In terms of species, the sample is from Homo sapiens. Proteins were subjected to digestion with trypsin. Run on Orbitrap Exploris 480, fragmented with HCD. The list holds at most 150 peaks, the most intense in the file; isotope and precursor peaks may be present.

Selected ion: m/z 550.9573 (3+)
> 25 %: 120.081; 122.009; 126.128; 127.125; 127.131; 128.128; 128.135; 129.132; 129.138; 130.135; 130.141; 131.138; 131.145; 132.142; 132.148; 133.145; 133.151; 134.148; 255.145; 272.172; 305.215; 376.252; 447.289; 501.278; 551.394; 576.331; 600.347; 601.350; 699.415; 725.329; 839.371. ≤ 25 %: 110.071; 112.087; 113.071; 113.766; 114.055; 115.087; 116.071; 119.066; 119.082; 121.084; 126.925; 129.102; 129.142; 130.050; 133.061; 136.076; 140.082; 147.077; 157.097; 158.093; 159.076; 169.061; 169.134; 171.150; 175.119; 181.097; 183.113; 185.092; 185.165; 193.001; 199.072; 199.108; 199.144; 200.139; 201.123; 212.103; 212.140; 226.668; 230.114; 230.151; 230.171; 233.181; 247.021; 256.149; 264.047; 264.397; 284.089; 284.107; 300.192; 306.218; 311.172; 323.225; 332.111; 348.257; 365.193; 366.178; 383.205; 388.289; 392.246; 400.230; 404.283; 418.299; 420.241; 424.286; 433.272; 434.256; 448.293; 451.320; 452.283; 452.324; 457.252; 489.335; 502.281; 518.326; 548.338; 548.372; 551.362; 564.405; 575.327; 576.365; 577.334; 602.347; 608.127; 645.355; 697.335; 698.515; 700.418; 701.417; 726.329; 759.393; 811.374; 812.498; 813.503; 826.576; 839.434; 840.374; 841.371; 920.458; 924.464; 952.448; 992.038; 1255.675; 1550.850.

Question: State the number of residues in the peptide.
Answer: Residues: 12.

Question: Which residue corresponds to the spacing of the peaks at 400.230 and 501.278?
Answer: The match is threonine (T): gap 101.048, residue mass 101.048.

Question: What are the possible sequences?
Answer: (+304.21)-AAEC(+45.99)NIVVTQPR
Probability correct: 99%

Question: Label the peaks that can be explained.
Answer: y1 175.12, y2 272.17, y3 400.23, y4 501.28, y5 600.35, y6 699.42, y7 812.50, b1 376.25, b2 447.29, b3 576.33, b4 725.33, b5 839.37, b6 952.45, y1-NH3 158.09, y2-NH3 255.15, y3-NH3 383.21, a1 348.26, a3 548.34, a4 697.34, a5 811.37, a6 924.46, internal-VV-CO 171.15, internal-VT-H2O 183.11, internal-VV 199.14, internal-VT 201.12, internal-TQ-H2O 212.10, internal-TQ 230.11, internal-C(+45.99)N 264.05, internal-VVT 300.19, immonium R-NH3 112.09, intact tag 305.22, reporter 126.13, reporter 127.13, reporter 127.13, reporter 128.13, reporter 128.14, reporter 129.13, reporter 129.14, reporter 129.14, reporter 130.14, reporter 130.14, reporter 131.14, reporter 131.15, reporter 132.14, reporter 132.15, reporter 133.15, reporter 133.15, reporter 134.15, y2-NH3 M+1 256.15, intact tag M+1 306.22, b2 M+1 448.29, y4 M+1 502.28, b3 M+1 577.33, y5 M+1 601.35, y6 M+1 700.42, y6 M+2 701.42, b4 M+1 726.33, y7 M+1 813.50, b5 M+1 840.37, b5 M+2 841.37

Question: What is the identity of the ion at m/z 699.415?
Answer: m/z 699.415 is identified as y6, representing the last 6 residues (VVTQPR), charge 1+.

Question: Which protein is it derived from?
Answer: ATP-dependent RNA helicase A (DHX9, Q08211), residues 435 to 446.